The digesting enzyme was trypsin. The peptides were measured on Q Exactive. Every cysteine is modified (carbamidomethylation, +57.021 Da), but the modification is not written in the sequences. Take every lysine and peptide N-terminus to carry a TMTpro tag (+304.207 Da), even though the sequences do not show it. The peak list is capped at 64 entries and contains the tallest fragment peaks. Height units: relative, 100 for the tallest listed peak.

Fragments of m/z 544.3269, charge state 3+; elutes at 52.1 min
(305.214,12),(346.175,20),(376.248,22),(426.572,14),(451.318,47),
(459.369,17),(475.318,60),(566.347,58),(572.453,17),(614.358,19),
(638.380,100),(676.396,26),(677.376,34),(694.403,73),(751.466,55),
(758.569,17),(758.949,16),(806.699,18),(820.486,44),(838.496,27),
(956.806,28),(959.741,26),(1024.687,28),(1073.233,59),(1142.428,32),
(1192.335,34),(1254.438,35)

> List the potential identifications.
1) AVYISVQDK, 99%

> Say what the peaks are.
  451.318 y(1)
  566.347 y(2)
  694.403 y(3)
  376.248 b(1)
  475.318 b(2)
  638.380 b(3)
  751.466 b(4)
  838.496 b(5)
  676.396 y(3)-18
  677.376 y(3)-17
  820.486 b(5)-18
  305.214 cleaved tag

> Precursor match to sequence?
Taking 544.3268 as the calculated m/z, the error equals +0.1 ppm.

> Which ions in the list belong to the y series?
y1, y2 and y3.

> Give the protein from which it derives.
Protein PBDC1 (PBDC1, Q9BVG4), residues 157 to 165.